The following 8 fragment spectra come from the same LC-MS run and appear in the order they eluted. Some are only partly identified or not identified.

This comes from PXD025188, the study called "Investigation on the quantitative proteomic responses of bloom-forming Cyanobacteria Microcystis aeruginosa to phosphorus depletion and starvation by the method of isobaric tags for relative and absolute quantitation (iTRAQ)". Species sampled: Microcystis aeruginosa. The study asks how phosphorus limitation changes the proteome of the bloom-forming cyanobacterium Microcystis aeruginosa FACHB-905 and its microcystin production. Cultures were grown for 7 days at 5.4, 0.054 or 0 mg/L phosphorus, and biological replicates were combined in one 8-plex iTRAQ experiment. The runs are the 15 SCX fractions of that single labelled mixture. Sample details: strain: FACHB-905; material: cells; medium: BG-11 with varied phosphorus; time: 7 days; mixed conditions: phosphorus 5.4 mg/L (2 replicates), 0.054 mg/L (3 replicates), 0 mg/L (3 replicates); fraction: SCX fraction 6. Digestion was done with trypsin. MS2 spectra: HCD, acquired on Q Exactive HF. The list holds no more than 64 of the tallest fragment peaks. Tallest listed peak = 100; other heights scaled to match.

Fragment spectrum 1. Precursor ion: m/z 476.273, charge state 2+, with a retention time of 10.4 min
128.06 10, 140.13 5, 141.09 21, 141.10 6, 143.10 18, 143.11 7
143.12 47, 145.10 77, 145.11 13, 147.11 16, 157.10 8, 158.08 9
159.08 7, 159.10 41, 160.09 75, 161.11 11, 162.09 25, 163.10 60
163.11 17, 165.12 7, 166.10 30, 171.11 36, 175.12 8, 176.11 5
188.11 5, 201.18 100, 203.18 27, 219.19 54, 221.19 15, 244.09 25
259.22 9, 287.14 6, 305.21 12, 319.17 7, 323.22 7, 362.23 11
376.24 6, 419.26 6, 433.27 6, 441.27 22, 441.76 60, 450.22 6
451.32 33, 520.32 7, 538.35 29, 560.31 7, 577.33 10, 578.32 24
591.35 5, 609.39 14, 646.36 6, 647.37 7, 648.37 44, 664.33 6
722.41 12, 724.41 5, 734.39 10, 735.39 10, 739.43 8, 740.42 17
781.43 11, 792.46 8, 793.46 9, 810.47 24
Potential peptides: {"VAGDASK(itraq8)": 0.75}
Assigned peaks:
128.06 10 unknown, 140.13 5 unknown, 141.09 21 unknown, 141.10 6 unknown, 143.10 18 unknown, 143.11 7 unknown
143.12 47 a2, 145.10 77 unknown, 145.11 13 unknown, 147.11 16 unknown, 157.10 8 unknown, 158.08 9 unknown
159.08 7 unknown, 159.10 41 unknown, 160.09 75 unknown, 161.11 11 unknown, 162.09 25 unknown, 163.10 60 unknown
163.11 17 unknown, 165.12 7 unknown, 166.10 30 unknown, 171.11 36 b2, 175.12 8 unknown, 176.11 5 unknown
188.11 5 unknown, 201.18 100 unknown, 203.18 27 unknown, 219.19 54 unknown, 221.19 15 unknown, 244.09 25 unknown
259.22 9 unknown, 287.14 6 unknown, 305.21 12 intact tag, 319.17 7 unknown, 323.22 7 unknown, 362.23 11 unknown
376.24 6 unknown, 419.26 6 unknown, 433.27 6 unknown, 441.27 22 unknown, 441.76 60 unknown, 450.22 6 unknown
451.32 33 y1, 520.32 7 unknown, 538.35 29 y2, 560.31 7 unknown, 577.33 10 unknown, 578.32 24 unknown
591.35 5 unknown, 609.39 14 y3, 646.36 6 unknown, 647.37 7 unknown, 648.37 44 unknown, 664.33 6 unknown
722.41 12 unknown, 724.41 5 y4, 734.39 10 unknown, 735.39 10 unknown, 739.43 8 unknown, 740.42 17 unknown
781.43 11 y5, 792.46 8 unknown, 793.46 9 unknown, 810.47 24 unknown

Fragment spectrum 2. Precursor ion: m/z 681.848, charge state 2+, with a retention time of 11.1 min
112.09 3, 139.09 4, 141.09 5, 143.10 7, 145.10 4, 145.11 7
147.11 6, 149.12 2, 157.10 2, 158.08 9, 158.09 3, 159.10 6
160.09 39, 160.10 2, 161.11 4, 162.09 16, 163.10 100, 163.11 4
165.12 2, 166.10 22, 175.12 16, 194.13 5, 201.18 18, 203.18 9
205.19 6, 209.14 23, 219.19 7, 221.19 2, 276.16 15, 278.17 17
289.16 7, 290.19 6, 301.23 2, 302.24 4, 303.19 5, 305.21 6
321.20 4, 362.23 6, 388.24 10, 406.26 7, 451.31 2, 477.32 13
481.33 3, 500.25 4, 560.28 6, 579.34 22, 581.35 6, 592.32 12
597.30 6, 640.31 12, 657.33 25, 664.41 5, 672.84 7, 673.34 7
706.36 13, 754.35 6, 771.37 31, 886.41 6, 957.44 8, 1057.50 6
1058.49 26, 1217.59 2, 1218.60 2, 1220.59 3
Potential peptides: {"(itraq8)-TAN(deam)NPPSSNR": 0.99}
Intensity explained: 27%
Assigned peaks:
112.09 3 immonium R-NH3, 139.09 4 unknown, 141.09 5 unknown, 143.10 7 unknown, 145.10 4 unknown, 145.11 7 unknown
147.11 6 unknown, 149.12 2 unknown, 157.10 2 unknown, 158.08 9 unknown, 158.09 3 y1-NH3, 159.10 6 unknown
160.09 39 unknown, 160.10 2 unknown, 161.11 4 unknown, 162.09 16 unknown, 163.10 100 unknown, 163.11 4 unknown
165.12 2 unknown, 166.10 22 unknown, 175.12 16 y1, 194.13 5 unknown, 201.18 18 unknown, 203.18 9 unknown
205.19 6 unknown, 209.14 23 unknown, 219.19 7 unknown, 221.19 2 unknown, 276.16 15 unknown, 278.17 17 unknown
289.16 7 y2, 290.19 6 unknown, 301.23 2 unknown, 302.24 4 unknown, 303.19 5 unknown, 305.21 6 unknown
321.20 4 unknown, 362.23 6 unknown, 388.24 10 unknown, 406.26 7 b1, 451.31 2 unknown, 477.32 13 unknown
481.33 3 unknown, 500.25 4 unknown, 560.28 6 y5, 579.34 22 unknown, 581.35 6 unknown, 592.32 12 b3
597.30 6 unknown, 640.31 12 y6-NH3, 657.33 25 y6, 664.41 5 unknown, 672.84 7 precursor-H2O 2+, 673.34 7 precursor-NH3 2+
706.36 13 b4, 754.35 6 y7-NH3, 771.37 31 y7, 886.41 6 y8, 957.44 8 y9, 1057.50 6 b8-NH3
1058.49 26 unknown, 1217.59 2 unknown, 1218.60 2 unknown, 1220.59 3 unknown

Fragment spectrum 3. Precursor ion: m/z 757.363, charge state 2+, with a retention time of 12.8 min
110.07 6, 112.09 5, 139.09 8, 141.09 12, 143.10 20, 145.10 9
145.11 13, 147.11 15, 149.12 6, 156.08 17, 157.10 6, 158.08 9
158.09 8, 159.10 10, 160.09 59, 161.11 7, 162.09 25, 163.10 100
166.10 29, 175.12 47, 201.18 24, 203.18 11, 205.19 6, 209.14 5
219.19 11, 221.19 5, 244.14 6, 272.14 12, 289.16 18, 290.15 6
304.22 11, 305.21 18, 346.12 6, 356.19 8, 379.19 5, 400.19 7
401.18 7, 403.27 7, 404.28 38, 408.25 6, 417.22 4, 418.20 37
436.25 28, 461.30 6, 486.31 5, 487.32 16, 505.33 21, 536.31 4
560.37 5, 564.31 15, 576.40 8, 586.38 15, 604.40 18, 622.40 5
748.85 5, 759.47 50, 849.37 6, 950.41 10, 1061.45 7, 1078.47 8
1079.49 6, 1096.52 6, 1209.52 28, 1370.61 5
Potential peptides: {"(itraq8)-MQTSQTDQ(deam)NR": 0.75, "(itraq8)-MQTSQTDQN(deam)R": 0.20}
The doubt is over which residue is modified.
Assigned peaks for the first candidate:
110.07 6 unknown, 112.09 5 immonium R-NH3, 139.09 8 unknown, 141.09 12 unknown, 143.10 20 unknown, 145.10 9 unknown
145.11 13 unknown, 147.11 15 unknown, 149.12 6 unknown, 156.08 17 unknown, 157.10 6 unknown, 158.08 9 unknown
158.09 8 y1-NH3, 159.10 10 unknown, 160.09 59 unknown, 161.11 7 unknown, 162.09 25 unknown, 163.10 100 unknown
166.10 29 unknown, 175.12 47 y1, 201.18 24 unknown, 203.18 11 unknown, 205.19 6 unknown, 209.14 5 unknown
219.19 11 unknown, 221.19 5 unknown, 244.14 6 unknown, 272.14 12 y2-NH3, 289.16 18 y2, 290.15 6 unknown
304.22 11 unknown, 305.21 18 intact tag, 346.12 6 internal TDQ(deam), 356.19 8 unknown, 379.19 5 unknown, 400.19 7 y3-H2O
401.18 7 y3-NH3, 403.27 7 unknown, 404.28 38 unknown, 408.25 6 a1, 417.22 4 unknown, 418.20 37 y3
436.25 28 b1, 461.30 6 unknown, 486.31 5 unknown, 487.32 16 unknown, 505.33 21 unknown, 536.31 4 a2
560.37 5 unknown, 564.31 15 b2, 576.40 8 unknown, 586.38 15 unknown, 604.40 18 unknown, 622.40 5 unknown
748.85 5 precursor-NH3 2+, 759.47 50 unknown, 849.37 6 y7, 950.41 10 y8, 1061.45 7 y9-NH3, 1078.47 8 y9
1079.49 6 b7-NH3, 1096.52 6 b7, 1209.52 28 unknown, 1370.61 5 unknown

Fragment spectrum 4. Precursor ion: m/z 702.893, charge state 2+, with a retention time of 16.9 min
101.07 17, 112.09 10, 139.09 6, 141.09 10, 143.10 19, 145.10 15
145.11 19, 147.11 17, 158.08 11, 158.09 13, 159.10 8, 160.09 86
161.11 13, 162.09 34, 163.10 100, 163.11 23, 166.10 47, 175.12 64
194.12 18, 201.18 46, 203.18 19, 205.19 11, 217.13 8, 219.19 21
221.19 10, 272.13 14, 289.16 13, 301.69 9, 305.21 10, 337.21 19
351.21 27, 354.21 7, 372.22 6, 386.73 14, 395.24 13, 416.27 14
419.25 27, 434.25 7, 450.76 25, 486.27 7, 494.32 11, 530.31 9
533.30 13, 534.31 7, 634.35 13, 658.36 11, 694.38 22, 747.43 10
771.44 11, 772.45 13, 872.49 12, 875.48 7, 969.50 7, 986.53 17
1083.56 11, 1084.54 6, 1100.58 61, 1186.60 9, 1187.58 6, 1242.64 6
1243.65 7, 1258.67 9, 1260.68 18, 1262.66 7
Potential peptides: {"(itraq8)-NNTLQQINR": 0.99}
Intensity explained: 25%
Assigned peaks:
101.07 17 immonium Q, 112.09 10 immonium R-NH3, 139.09 6 unknown, 141.09 10 unknown, 143.10 19 unknown, 145.10 15 unknown
145.11 19 unknown, 147.11 17 unknown, 158.08 11 unknown, 158.09 13 y1-NH3, 159.10 8 unknown, 160.09 86 unknown
161.11 13 unknown, 162.09 34 unknown, 163.10 100 unknown, 163.11 23 unknown, 166.10 47 unknown, 175.12 64 y1
194.12 18 unknown, 201.18 46 unknown, 203.18 19 unknown, 205.19 11 unknown, 217.13 8 unknown, 219.19 21 unknown
221.19 10 unknown, 272.13 14 y2-NH3, 289.16 13 y2, 301.69 9 unknown, 305.21 10 unknown, 337.21 19 unknown
351.21 27 unknown, 354.21 7 unknown, 372.22 6 unknown, 386.73 14 unknown, 395.24 13 unknown, 416.27 14 unknown
419.25 27 b1, 434.25 7 unknown, 450.76 25 unknown, 486.27 7 unknown, 494.32 11 unknown, 530.31 9 y4
533.30 13 b2, 534.31 7 unknown, 634.35 13 b3, 658.36 11 y5, 694.38 22 precursor-NH3 2+, 747.43 10 b4
771.44 11 y6, 772.45 13 unknown, 872.49 12 y7, 875.48 7 b5, 969.50 7 y8-NH3, 986.53 17 y8
1083.56 11 unknown, 1084.54 6 unknown, 1100.58 61 unknown, 1186.60 9 unknown, 1187.58 6 unknown, 1242.64 6 unknown
1243.65 7 unknown, 1258.67 9 unknown, 1260.68 18 unknown, 1262.66 7 unknown

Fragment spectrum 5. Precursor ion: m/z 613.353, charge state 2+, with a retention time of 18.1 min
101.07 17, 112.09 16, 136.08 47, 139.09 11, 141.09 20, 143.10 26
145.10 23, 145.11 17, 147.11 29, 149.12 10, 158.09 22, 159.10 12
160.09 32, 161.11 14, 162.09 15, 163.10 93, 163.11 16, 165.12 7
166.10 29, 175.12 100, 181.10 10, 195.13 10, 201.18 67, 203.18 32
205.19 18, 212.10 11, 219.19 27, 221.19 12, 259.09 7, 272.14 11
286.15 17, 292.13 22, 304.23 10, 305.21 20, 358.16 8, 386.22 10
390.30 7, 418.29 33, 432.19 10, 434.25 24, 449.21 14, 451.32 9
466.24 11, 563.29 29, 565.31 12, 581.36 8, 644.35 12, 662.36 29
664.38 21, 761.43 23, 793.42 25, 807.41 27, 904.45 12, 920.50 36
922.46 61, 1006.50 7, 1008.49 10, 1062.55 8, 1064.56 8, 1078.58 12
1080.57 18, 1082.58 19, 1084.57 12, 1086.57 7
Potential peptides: {"(itraq8)-IYQQVNR selected as M+1": 0.80}
Assigned peaks:
101.07 17 immonium Q, 112.09 16 immonium R-NH3, 136.08 47 immonium Y, 139.09 11 unknown, 141.09 20 unknown, 143.10 26 unknown
145.10 23 unknown, 145.11 17 unknown, 147.11 29 unknown, 149.12 10 unknown, 158.09 22 y1-NH3, 159.10 12 unknown
160.09 32 unknown, 161.11 14 unknown, 162.09 15 unknown, 163.10 93 unknown, 163.11 16 unknown, 165.12 7 unknown
166.10 29 unknown, 175.12 100 y1, 181.10 10 unknown, 195.13 10 unknown, 201.18 67 unknown, 203.18 32 unknown
205.19 18 unknown, 212.10 11 unknown, 219.19 27 unknown, 221.19 12 unknown, 259.09 7 unknown, 272.14 11 y2-NH3
286.15 17 unknown, 292.13 22 unknown, 304.23 10 unknown, 305.21 20 unknown, 358.16 8 unknown, 386.22 10 unknown
390.30 7 a1, 418.29 33 b1, 432.19 10 unknown, 434.25 24 unknown, 449.21 14 unknown, 451.32 9 unknown
466.24 11 unknown, 563.29 29 unknown, 565.31 12 unknown, 581.36 8 b2, 644.35 12 y5, 662.36 29 unknown
664.38 21 unknown, 761.43 23 unknown, 793.42 25 unknown, 807.41 27 y6, 904.45 12 unknown, 920.50 36 unknown
922.46 61 unknown, 1006.50 7 unknown, 1008.49 10 unknown, 1062.55 8 unknown, 1064.56 8 unknown, 1078.58 12 unknown
1080.57 18 unknown, 1082.58 19 unknown, 1084.57 12 unknown, 1086.57 7 unknown

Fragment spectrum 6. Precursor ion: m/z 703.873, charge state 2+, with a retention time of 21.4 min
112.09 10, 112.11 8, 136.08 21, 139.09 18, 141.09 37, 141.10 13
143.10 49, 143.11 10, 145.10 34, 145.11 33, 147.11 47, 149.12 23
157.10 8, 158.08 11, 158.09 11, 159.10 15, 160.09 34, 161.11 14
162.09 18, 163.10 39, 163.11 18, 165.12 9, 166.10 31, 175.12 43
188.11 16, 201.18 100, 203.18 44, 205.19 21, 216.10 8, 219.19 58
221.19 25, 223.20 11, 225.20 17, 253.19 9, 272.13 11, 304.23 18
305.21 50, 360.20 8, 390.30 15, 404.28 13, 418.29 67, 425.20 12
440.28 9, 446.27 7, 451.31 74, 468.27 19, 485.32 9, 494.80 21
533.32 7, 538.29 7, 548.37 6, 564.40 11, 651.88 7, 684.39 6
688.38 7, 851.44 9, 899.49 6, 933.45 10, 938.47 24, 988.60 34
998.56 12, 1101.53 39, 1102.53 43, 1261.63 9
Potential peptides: {"(itraq8)-YSYTNLANR selected as M+1": 0.90}
Intensity explained: 13%
Assigned peaks:
112.09 10 immonium R-NH3, 112.11 8 unknown, 136.08 21 immonium Y, 139.09 18 unknown, 141.09 37 unknown, 141.10 13 unknown
143.10 49 unknown, 143.11 10 unknown, 145.10 34 unknown, 145.11 33 unknown, 147.11 47 unknown, 149.12 23 unknown
157.10 8 unknown, 158.08 11 unknown, 158.09 11 y1-NH3, 159.10 15 unknown, 160.09 34 unknown, 161.11 14 unknown
162.09 18 unknown, 163.10 39 unknown, 163.11 18 unknown, 165.12 9 unknown, 166.10 31 unknown, 175.12 43 y1
188.11 16 unknown, 201.18 100 unknown, 203.18 44 unknown, 205.19 21 unknown, 216.10 8 unknown, 219.19 58 unknown
221.19 25 unknown, 223.20 11 unknown, 225.20 17 unknown, 253.19 9 unknown, 272.13 11 y2-NH3, 304.23 18 unknown
305.21 50 unknown, 360.20 8 y3, 390.30 15 unknown, 404.28 13 unknown, 418.29 67 unknown, 425.20 12 unknown
440.28 9 a1, 446.27 7 unknown, 451.31 74 unknown, 468.27 19 b1, 485.32 9 unknown, 494.80 21 unknown
533.32 7 unknown, 538.29 7 unknown, 548.37 6 unknown, 564.40 11 unknown, 651.88 7 unknown, 684.39 6 unknown
688.38 7 y6, 851.44 9 y7, 899.49 6 unknown, 933.45 10 b5, 938.47 24 y8, 988.60 34 unknown
998.56 12 unknown, 1101.53 39 unknown, 1102.53 43 unknown, 1261.63 9 unknown

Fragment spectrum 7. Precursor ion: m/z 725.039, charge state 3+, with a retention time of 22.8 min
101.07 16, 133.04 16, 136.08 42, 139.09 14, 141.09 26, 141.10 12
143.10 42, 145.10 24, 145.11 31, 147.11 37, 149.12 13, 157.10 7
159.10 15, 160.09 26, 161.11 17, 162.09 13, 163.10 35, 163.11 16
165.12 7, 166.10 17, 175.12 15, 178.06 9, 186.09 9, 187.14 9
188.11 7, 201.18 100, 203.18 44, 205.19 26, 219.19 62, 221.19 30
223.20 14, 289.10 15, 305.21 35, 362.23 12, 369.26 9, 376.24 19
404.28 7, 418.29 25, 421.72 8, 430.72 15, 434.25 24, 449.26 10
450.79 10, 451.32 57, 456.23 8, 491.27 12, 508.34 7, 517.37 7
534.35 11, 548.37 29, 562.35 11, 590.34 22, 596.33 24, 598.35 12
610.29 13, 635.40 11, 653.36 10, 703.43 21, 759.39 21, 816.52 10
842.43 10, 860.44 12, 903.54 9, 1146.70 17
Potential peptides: {"(itraq8)-GSFYTC(cam)QAAANVM(ox)K(itraq8) selected as M+1": 0.98}
Intensity explained: 22%
Assigned peaks:
101.07 16 immonium Q, 133.04 16 immonium C(cam), 136.08 42 immonium Y, 139.09 14 unknown, 141.09 26 unknown, 141.10 12 unknown
143.10 42 unknown, 145.10 24 unknown, 145.11 31 unknown, 147.11 37 unknown, 149.12 13 unknown, 157.10 7 unknown
159.10 15 unknown, 160.09 26 unknown, 161.11 17 unknown, 162.09 13 unknown, 163.10 35 unknown, 163.11 16 unknown
165.12 7 unknown, 166.10 17 unknown, 175.12 15 unknown, 178.06 9 unknown, 186.09 9 unknown, 187.14 9 unknown
188.11 7 unknown, 201.18 100 unknown, 203.18 44 unknown, 205.19 26 unknown, 219.19 62 unknown, 221.19 30 unknown
223.20 14 unknown, 289.10 15 unknown, 305.21 35 intact tag, 362.23 12 b1, 369.26 9 unknown, 376.24 19 unknown
404.28 7 unknown, 418.29 25 unknown, 421.72 8 unknown, 430.72 15 unknown, 434.25 24 unknown, 449.26 10 b2
450.79 10 unknown, 451.32 57 y1, 456.23 8 unknown, 491.27 12 unknown, 508.34 7 unknown, 517.37 7 unknown
534.35 11 y2-CH4SO, 548.37 29 unknown, 562.35 11 unknown, 590.34 22 unknown, 596.33 24 b3, 598.35 12 y2
610.29 13 unknown, 635.40 11 unknown, 653.36 10 unknown, 703.43 21 unknown, 759.39 21 b4, 816.52 10 unknown
842.43 10 b5-H2O, 860.44 12 b5, 903.54 9 unknown, 1146.70 17 unknown

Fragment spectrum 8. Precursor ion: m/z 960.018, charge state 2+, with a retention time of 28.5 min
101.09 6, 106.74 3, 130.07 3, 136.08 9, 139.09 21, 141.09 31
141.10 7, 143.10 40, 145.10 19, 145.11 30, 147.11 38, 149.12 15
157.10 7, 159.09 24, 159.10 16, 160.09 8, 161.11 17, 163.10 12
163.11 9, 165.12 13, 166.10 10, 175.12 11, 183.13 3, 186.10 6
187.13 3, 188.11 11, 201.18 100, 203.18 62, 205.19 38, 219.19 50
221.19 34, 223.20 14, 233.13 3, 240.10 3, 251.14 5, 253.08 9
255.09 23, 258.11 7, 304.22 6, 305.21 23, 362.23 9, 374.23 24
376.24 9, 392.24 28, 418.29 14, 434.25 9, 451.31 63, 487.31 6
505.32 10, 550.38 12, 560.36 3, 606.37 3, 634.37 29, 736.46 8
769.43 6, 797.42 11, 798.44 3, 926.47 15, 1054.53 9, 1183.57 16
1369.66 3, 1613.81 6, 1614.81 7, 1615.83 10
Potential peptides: {"(itraq8)-SLEYQ(deam)QEWVK(itraq8)": 0.98}
Intensity explained: 26%
Assigned peaks:
101.09 6 unknown, 106.74 3 unknown, 130.07 3 unknown, 136.08 9 immonium Y, 139.09 21 unknown, 141.09 31 unknown
141.10 7 unknown, 143.10 40 unknown, 145.10 19 unknown, 145.11 30 unknown, 147.11 38 unknown, 149.12 15 unknown
157.10 7 unknown, 159.09 24 immonium W, 159.10 16 unknown, 160.09 8 unknown, 161.11 17 unknown, 163.10 12 unknown
163.11 9 unknown, 165.12 13 unknown, 166.10 10 unknown, 175.12 11 unknown, 183.13 3 unknown, 186.10 6 unknown
187.13 3 unknown, 188.11 11 unknown, 201.18 100 unknown, 203.18 62 unknown, 205.19 38 unknown, 219.19 50 unknown
221.19 34 unknown, 223.20 14 unknown, 233.13 3 unknown, 240.10 3 unknown, 251.14 5 unknown, 253.08 9 unknown
255.09 23 unknown, 258.11 7 unknown, 304.22 6 unknown, 305.21 23 intact tag, 362.23 9 unknown, 374.23 24 unknown
376.24 9 unknown, 392.24 28 b1, 418.29 14 unknown, 434.25 9 unknown, 451.31 63 y1, 487.31 6 b2-H2O
505.32 10 b2, 550.38 12 y2, 560.36 3 unknown, 606.37 3 a3, 634.37 29 b3, 736.46 8 y3
769.43 6 a4, 797.42 11 b4, 798.44 3 unknown, 926.47 15 b5, 1054.53 9 b6, 1183.57 16 b7
1369.66 3 b8, 1613.81 6 unknown, 1614.81 7 unknown, 1615.83 10 unknown